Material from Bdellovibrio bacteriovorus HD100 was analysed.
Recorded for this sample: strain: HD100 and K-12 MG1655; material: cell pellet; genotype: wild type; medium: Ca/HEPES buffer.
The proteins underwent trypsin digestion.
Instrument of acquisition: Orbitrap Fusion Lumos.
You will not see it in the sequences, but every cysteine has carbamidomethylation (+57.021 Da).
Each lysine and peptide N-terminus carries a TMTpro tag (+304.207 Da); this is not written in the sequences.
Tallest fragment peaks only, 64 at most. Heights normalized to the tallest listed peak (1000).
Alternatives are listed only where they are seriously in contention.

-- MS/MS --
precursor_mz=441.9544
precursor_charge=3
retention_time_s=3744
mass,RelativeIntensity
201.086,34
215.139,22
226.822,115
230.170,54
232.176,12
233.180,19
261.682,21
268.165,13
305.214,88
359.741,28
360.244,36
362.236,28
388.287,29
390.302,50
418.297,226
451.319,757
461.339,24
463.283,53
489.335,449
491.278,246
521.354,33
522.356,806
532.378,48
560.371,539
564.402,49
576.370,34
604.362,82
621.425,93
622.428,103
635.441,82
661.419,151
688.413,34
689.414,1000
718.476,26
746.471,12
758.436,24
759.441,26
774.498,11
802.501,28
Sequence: LAAEIAK [good]
Mass error: -0.4 ppm
Matched intensity: 79%
Cleavages seen: 6 of 6
Protein match: Signal peptide peptidase (sppA, Q6MP04)
Residues: 243-249
Organism: Bdellovibrio bacteriovorus
Order not fixed by the main ion series: none
Labelled peaks: 201.086 = int AE | 261.682 = y2²⁺ | 305.214 = tag ion | 390.302 = a1 | 418.297 = b1 | 451.319 = y1 | 461.339 = a2 | 489.335 = b2 | 522.356 = y2 | 532.378 = a3 | 560.371 = b3 | 635.441 = y3 | 661.419 = a4 | 689.414 = b4 | 746.471 = y4-H2O | 774.498 = a5 | 802.501 = b5